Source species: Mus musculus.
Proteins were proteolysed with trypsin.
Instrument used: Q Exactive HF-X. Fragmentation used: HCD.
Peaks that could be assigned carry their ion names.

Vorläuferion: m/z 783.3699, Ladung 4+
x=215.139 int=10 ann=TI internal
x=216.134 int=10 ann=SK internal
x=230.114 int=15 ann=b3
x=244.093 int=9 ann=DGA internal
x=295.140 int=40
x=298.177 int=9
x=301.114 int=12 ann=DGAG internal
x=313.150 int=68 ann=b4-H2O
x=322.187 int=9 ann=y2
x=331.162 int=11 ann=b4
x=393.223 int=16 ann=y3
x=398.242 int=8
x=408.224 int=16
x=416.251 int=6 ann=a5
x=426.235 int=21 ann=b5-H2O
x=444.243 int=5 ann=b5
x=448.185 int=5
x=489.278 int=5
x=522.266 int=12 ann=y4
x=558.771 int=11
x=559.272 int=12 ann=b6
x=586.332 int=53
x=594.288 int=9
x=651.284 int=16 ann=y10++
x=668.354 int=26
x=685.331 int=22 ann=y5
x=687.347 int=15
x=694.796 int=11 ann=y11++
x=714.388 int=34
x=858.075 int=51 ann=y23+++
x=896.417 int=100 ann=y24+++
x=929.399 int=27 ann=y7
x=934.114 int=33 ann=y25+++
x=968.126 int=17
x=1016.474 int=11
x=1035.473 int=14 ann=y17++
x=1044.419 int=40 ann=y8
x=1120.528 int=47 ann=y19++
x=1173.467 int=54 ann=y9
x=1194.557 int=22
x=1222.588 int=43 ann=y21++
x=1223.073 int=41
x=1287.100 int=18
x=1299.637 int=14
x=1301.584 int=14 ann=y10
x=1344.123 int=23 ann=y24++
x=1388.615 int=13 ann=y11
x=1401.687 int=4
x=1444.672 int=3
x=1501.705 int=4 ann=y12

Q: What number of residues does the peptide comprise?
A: 29 amino acid residues.

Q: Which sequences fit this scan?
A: GATTIDGAGFGIDRPAELSKEDDEYEAFR (confident, 99%)

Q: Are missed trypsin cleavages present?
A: The peptide has 1, after K20.

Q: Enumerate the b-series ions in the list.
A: b3, b4, b5 and b6.